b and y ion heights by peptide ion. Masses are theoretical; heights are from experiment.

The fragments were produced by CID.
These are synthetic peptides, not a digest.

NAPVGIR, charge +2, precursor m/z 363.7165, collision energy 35
175.119 12 y(1)
186.087 330 b(2)
271.176 668 y(5)(2+)
283.140 10 b(3)
288.203 4 y(2)
306.695 29 y(6)(2+)
345.224 40 y(3)
382.208 10 b(4)
439.230 3 b(5)
444.293 21 y(4)
541.346 999 y(5)
552.314 7 b(6)
612.383 3 y(6)

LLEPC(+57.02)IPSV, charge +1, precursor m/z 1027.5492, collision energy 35
302.171 12 y(3)
356.218 2 b(3)
415.255 13 y(4)
453.271 8 b(4)
575.286 3 y(5)
613.301 79 b(5)
672.339 375 y(6)
726.385 999 b(6)
801.381 52 y(7)
823.438 22 b(7)
910.470 37 b(8)
914.465 1 y(8)

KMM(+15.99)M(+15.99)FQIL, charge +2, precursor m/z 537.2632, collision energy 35
245.186 107 y(2)
260.143 5 b(2)
351.145 4 b(5)(2+)
373.245 19 y(3)
407.178 24 b(3)
415.174 178 b(6)(2+)
471.716 999 b(7)(2+)
520.313 53 y(4)
554.214 26 b(4)
667.348 14 y(5)
701.282 39 b(5)
814.384 83 y(6)
829.341 401 b(6)
942.425 164 b(7)
945.424 2 y(7)

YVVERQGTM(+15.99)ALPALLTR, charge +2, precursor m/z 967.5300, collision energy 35
276.167 23 y(2)
362.207 5 b(3)
389.251 146 y(3)
427.777 12 y(8)(2+)
467.243 29 b(8)(2+)
491.250 67 b(4)
501.294 25 y(9)(2+)
502.335 85 y(4)
540.761 10 b(9)(2+)
573.372 57 y(5)
632.821 138 b(11)(2+)
644.358 77 y(12)(2+)
647.351 364 b(5)
670.425 746 y(6)
716.866 64 b(13)(2+)
722.409 999 y(13)(2+)
773.408 129 b(14)(2+)
775.410 93 b(6)
783.509 168 y(7)
786.930 56 y(14)(2+)
832.431 227 b(7)
836.464 113 y(15)(2+)
854.546 334 y(8)
880.474 71 b(16)(2+)
885.998 145 y(16)(2+)
933.479 124 b(8)
1001.581 111 y(9)
1080.514 57 b(9)
1102.629 69 y(10)
1151.551 150 b(10)
1159.650 187 y(11)
1264.635 622 b(11)
1287.709 196 y(12)
1361.688 14 b(12)
1432.725 77 b(13)
1443.810 37 y(13)
1545.809 115 b(14)
1572.853 18 y(14)
1658.893 148 b(15)
1671.921 17 y(15)
1759.941 190 b(16)
1770.990 6 y(16)

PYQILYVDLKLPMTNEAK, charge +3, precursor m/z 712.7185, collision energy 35
218.150 18 y(2)
231.121 2 y(4)(2+)
261.123 100 b(2)
281.645 1 y(5)(2+)
347.165 6 y(6)(2+)
347.193 6 y(3)
389.182 262 b(3)
395.692 64 y(7)(2+)
452.234 58 y(8)(2+)
461.235 9 y(4)
502.266 144 b(4)
516.281 47 y(9)(2+)
562.283 31 y(5)
572.823 239 y(10)(2+)
615.350 146 b(5)
617.348 56 b(10)(2+)
630.337 53 y(11)(2+)
673.890 143 b(11)(2+)
679.871 102 y(12)(2+)
693.324 32 y(6)
722.416 7 b(12)(2+)
761.403 352 y(13)(2+)
778.413 130 b(6)
787.936 7 b(13)(2+)
790.376 744 y(7)
817.945 436 y(14)(2+)
838.460 10 b(14)(2+)
874.487 637 y(15)(2+)
877.482 80 b(7)
895.482 21 b(15)(2+)
903.460 275 y(8)
938.516 999 y(16)(2+)
960.003 39 b(16)(2+)
992.509 192 b(8)
995.521 15 b(17)(2+)
1020.048 281 y(17)(2+)
1031.555 37 y(9)
1105.593 90 b(9)
1144.639 26 y(10)
1233.688 55 b(10)
1259.666 14 y(11)
1346.772 30 b(11)
1358.735 8 y(12)
1521.798 2 y(13)
1574.865 1 b(13)
1634.882 1 y(14)

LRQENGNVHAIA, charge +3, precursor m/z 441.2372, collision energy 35
203.139 16 y(2)
255.655 4 y(5)(2+)
264.150 20 b(4)(2+)
270.192 16 b(2)
274.176 5 y(3)
312.677 35 y(6)(2+)
321.172 91 b(5)(2+)
341.188 67 y(7)(2+)
349.683 31 b(6)(2+)
398.209 76 y(8)(2+)
398.251 76 b(3)
406.704 58 b(7)(2+)
411.235 36 y(4)
456.238 17 b(8)(2+)
462.730 2 y(9)(2+)
510.303 87 y(5)
524.768 38 b(9)(2+)
527.294 41 b(4)
560.286 195 b(10)(2+)
604.810 13 y(11)(2+)
616.828 999 b(11)(2+)
624.346 43 y(6)
641.337 31 b(5)
681.368 73 y(7)
698.358 9 b(6)
795.411 11 y(8)
812.401 4 b(7)
911.469 1 b(8)

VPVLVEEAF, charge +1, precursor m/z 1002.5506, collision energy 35
296.197 16 b(3)
366.166 9 y(3)
409.281 203 b(4)
495.209 12 y(4)
508.349 148 b(5)
594.277 22 y(5)
637.392 192 b(6)
707.361 60 y(6)
766.435 449 b(7)
806.429 5 y(7)
837.472 999 b(8)
903.482 20 y(8)

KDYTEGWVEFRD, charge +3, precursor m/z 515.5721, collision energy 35
204.100 5 b(3)(2+)
219.111 13 y(3)(2+)
244.129 40 b(2)
283.632 58 y(4)(2+)
290.146 49 y(2)
319.145 17 b(5)(2+)
333.166 426 y(5)(2+)
407.193 43 b(3)
437.214 369 y(3)
440.695 707 b(7)(2+)
454.717 72 y(7)(2+)
490.230 902 b(8)(2+)
508.240 37 b(4)
519.238 3 y(8)(2+)
554.751 223 b(9)(2+)
566.257 939 y(4)
569.762 84 y(9)(2+)
628.285 84 b(10)(2+)
637.283 130 b(5)
651.293 75 y(10)(2+)
665.325 407 y(5)
694.304 92 b(6)
706.336 999 b(11)(2+)
708.807 109 y(11)(2+)
851.405 61 y(6)
880.384 338 b(7)
908.426 7 y(7)
979.452 76 b(8)
1108.495 2 b(9)
1138.516 2 y(9)